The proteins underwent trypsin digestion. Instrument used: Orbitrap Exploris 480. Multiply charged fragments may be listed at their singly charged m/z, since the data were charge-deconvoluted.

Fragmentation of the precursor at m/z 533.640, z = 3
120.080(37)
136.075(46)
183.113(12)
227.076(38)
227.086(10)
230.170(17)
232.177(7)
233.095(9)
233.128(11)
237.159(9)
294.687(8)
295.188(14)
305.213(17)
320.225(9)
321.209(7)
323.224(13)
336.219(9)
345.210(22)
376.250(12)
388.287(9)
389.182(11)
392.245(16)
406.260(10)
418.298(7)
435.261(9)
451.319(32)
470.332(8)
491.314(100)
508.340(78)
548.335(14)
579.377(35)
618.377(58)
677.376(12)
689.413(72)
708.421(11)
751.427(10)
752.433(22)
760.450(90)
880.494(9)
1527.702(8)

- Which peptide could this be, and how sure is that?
  (tmtpro)-ALEAAMEAGK(tmtpro) - 99%

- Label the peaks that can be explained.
  451.319,y1
508.340,y2
579.377,y3
708.421,y4
376.250,b1
618.377,b3
689.413,b4
760.450,b5
491.314,y2-17
305.213,whole tag

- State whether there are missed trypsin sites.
  There are none.